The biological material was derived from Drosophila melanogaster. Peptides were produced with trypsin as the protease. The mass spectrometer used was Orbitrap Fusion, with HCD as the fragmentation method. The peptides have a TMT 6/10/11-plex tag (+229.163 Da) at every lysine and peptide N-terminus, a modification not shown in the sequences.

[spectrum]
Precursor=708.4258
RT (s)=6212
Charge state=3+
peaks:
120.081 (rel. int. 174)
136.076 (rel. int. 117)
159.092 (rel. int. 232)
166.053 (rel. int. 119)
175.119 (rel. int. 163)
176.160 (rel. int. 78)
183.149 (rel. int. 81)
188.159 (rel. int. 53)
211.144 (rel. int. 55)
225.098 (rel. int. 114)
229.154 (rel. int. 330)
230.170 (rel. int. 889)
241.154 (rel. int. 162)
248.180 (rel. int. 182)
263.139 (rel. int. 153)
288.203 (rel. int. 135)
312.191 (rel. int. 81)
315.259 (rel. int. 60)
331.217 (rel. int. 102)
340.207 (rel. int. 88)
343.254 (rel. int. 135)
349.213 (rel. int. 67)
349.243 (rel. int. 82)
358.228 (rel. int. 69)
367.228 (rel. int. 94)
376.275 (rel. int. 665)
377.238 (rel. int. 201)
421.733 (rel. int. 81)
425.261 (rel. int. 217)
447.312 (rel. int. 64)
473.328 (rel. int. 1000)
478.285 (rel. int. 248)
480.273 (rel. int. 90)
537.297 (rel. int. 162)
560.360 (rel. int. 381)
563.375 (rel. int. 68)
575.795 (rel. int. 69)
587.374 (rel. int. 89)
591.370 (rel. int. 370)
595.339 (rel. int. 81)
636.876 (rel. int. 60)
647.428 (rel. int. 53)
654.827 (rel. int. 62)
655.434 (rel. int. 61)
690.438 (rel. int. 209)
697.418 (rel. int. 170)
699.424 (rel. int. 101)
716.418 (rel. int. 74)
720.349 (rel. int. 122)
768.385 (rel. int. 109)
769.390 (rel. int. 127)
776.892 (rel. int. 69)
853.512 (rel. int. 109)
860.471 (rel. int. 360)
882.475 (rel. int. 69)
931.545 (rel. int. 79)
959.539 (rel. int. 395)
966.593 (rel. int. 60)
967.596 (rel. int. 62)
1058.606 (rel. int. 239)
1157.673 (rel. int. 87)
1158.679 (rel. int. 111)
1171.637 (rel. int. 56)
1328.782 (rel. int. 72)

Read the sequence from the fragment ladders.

Precursor: m/z 708.4258; charge: 3+; neutral mass: 2122.256 Da.

y series, C-terminal end first, starting from the mass of water plus a proton (19.018):
y1 376.275: +357.257 = K(+229.16)
y2 473.328: +97.053 = P
y3 560.360: +87.032 = S
y4 697.418: +137.058 = H
y 853.512: +156.094 = a gap that could be R, or G + V
y 966.593: +113.081 = L/I
From the final y ion to the full peptide (MH+): 1156.67 = an unread stretch

b series from the N-terminal end, starting value H+ (1.007):
b1 377.238: +376.231 = F with the terminal +229.16
b3 587.374: +210.136 = a gap that could be L/I + P
b4 716.418: +129.044 = E
b6 860.471: +144.053 = a gap that could be G + S
b7 959.539: +99.068 = V
b8 1058.606: +99.067 = V
b9 1157.673: +99.067 = V

Putting the steps together: F[gap 210.136]E[gap 144.053]VVVL[gap 156.094]HSPK. This is not a full sequence. I and L are not distinguished.

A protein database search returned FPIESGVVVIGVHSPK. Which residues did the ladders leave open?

The gap of 210.136 is PI, calculated 210.137.
The gap of 144.053 is SG, calculated 144.053.
The gap of 156.094 is GV, calculated 156.090.
Calculated mass 2122.256 Da; observed 2122.256 Da.

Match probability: 99%
Fragment matches:
| m/z | ion |
|---|---|
| 473.328 | y2+ |
| 230.170 | whole tag |
| 376.275 | y1+ |
| 959.539 | b7+ |
| 560.360 | y3+ |
| 860.471 | b6+ |
| 1058.606 | b8+ |
| 377.238 | b1+ |
| 120.081 | imm. F |
| 697.418 | y4+ |
| 225.098 | internal-HS |
| 1158.679 | b9+ 13C |
| 853.512 | y6+ |
| 587.374 | b3+ |
| 340.207 | y4-H2O++ |
| 1157.673 | b9+ |
| 349.243 | a1+ |
| 183.149 | internal-PI-CO |
| 931.545 | a7+ |
| 716.418 | b4+ |
| 349.213 | y4++ |
| 967.596 | y7+ 13C |
| 966.593 | y7+ |
| 211.144 | internal-PI |